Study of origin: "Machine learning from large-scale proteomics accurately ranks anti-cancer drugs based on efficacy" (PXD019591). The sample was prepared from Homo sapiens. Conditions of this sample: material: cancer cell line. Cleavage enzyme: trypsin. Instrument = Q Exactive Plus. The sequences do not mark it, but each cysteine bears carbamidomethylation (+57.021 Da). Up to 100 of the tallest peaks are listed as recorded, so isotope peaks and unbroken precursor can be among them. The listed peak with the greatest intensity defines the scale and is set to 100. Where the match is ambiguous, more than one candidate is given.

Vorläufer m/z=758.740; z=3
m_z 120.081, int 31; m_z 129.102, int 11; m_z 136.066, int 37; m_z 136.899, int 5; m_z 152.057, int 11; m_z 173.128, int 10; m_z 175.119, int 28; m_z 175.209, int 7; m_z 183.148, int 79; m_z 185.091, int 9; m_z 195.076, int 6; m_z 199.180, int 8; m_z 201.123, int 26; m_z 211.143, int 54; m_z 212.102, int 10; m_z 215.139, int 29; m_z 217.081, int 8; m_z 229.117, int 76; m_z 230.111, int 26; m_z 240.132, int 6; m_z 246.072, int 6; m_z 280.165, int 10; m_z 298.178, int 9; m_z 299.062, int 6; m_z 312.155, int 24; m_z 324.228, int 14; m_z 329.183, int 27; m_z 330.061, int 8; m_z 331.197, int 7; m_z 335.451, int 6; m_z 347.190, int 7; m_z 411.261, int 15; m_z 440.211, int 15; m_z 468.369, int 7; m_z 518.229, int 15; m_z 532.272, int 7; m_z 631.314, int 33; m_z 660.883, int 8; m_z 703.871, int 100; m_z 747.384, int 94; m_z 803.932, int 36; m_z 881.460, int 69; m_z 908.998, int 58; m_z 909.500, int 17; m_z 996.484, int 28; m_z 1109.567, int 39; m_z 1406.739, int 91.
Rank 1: LDTQPILSPSILDHLINNDR
Estimated probability: 0.99
Mods: none
Formula: C99H164N28O33
Explained intensity: 80%
Bonds covered: 11 of 19
Organism: Homo sapiens
Neutral mass: 2273.198 Da
Specificity: one end was not made by the enzyme
Stretches of unproven order: L1-D2, T3-Q4, P5-I6, P9-I11, H14-L15, N17-D19
Peak labels: y1 175.119, PI-CO internal 183.148, SP internal 185.091, a2 201.123, PI internal 211.143, TQ-H2O internal 212.102, DT internal 217.081, b2 229.117, TQ internal 230.111, LSP-H2O internal 280.165, LSP internal 298.178, b3-H2O 312.155, PIL internal 324.228, PILS internal 411.261, b4-H2O 440.211, y4 518.229, y5 631.314, y12++ 703.871, y13++ 747.384, y14++ 803.932, y7 881.460, y16++ 908.998, y16++ isotope 909.500, y8 996.484, y9 1109.567, y12 1406.739